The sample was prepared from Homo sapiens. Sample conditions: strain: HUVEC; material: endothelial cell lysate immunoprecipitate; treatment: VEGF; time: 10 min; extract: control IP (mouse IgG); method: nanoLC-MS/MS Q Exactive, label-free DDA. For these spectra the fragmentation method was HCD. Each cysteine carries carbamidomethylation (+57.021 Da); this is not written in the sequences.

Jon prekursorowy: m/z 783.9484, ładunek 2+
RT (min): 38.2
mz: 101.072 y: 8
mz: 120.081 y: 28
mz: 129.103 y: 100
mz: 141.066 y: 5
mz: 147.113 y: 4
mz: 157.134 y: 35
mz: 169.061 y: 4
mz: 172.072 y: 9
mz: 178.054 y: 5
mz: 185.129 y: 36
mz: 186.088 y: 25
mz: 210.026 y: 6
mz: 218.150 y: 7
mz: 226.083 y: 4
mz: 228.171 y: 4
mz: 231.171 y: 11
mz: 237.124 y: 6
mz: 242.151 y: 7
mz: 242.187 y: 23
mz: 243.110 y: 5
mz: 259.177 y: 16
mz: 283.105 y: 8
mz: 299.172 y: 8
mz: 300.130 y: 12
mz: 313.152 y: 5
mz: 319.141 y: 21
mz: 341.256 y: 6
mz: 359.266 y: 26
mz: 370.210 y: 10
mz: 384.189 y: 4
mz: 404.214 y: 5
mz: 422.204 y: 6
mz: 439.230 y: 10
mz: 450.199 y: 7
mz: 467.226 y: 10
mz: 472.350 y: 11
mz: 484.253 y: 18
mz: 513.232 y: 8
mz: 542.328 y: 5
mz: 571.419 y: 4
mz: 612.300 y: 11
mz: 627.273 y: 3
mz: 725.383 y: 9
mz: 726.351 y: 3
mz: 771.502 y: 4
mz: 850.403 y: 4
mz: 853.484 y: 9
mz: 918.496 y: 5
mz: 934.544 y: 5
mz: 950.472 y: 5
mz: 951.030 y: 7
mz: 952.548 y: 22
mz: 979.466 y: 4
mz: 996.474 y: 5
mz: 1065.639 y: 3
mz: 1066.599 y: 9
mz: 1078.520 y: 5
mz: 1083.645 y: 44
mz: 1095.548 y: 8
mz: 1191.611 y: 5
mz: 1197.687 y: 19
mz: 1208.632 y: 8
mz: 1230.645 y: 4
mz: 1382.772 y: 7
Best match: ALGQNPTNAEVLKVL
Reliability: confident
Other candidates: none
Modified residues: none
Elemental formula: C69H119N19O22
Theoretical neutral mass: 1565.8777 Da
Bond coverage: 9 of 14
Precursor neutral mass: 1565.882 Da
Order taken from the database: A1-L2, P6-N8, A9-E10, V14-L15
Matched peaks: 231.171 = y2 +VL; 359.266 = y3 +K; 472.350 = y4 +L; 571.419 = y5 +V; 771.502 = y7 +AE; 1083.645 = y10 +PTN; 542.328 = y10 2+; 1197.687 = y11 +N; 1382.772 = y13 +GQ; 185.129 = b2 +AL; 242.151 = b3 +G; 370.210 = b4 +Q; 484.253 = b5 +N; 996.474 = b10; 1095.548 = b11 +V; 1208.632 = b12 +L; 341.256 = y3-H2O; 1065.639 = y10-H2O; 467.226 = b5-NH3; 850.403 = b9-NH3; 1078.520 = b11-NH3; 1191.611 = b12-NH3; 157.134 = a2; 186.088 = internal GQ; 228.171 = internal KV; 242.187 = internal LK; 243.110 = internal QN; 299.172 = internal LGQ; 300.130 = internal GQN; 313.152 = internal NPT; 384.189 = internal PTNA; 513.232 = internal PTNAE; 612.300 = internal PTNAEV; 101.072 = immonium Q